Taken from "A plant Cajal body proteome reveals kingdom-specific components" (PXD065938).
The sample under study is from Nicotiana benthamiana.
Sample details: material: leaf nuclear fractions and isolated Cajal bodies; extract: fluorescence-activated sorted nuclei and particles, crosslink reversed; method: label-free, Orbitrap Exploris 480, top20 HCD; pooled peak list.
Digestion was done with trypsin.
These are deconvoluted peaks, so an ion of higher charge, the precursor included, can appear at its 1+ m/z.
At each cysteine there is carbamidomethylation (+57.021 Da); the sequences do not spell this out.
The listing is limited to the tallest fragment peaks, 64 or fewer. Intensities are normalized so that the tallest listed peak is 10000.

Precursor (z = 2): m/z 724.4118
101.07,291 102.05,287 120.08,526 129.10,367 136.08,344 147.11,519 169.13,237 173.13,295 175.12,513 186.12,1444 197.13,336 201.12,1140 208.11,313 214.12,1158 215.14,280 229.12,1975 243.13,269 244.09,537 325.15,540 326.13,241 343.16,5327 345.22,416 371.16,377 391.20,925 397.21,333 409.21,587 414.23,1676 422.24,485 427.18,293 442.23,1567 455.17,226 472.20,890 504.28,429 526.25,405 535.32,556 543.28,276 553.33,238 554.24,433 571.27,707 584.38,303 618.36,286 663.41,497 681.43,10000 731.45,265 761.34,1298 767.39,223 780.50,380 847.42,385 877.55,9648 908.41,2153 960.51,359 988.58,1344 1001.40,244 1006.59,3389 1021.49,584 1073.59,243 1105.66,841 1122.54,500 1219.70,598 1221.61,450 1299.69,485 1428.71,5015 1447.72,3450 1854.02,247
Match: VENVEPVPPNILK
Probability correct: 99%
Precursor error: +0.6 ppm
Explained intensity: 68%
Cleavages seen: 8 of 12
Marked peaks:
681.43 → y6
877.55 → y8
343.16 → b3
1006.59 → y9
229.12 → b2
414.23 → a4
442.23 → b4
186.12 → internal NV-CO
988.58 → y9-H2O
214.12 → internal NV
201.12 → a2
472.20 → internal ENVE
1105.66 → y10
571.27 → b5
1219.70 → y11
535.32 → internal PPNIL
325.15 → b3-H2O
244.09 → internal EN
147.11 → y1
422.24 → internal PPNI
554.24 → b5-NH3
847.42 → b8-NH3
780.50 → y7
129.10 → y1-H2O
197.13 → internal PV
584.38 → y5
102.05 → E immonium
618.36 → internal PVPPNI
543.28 → a5
326.13 → b3-NH3
553.33 → y10(2+)
169.13 → internal PV-CO
767.39 → b7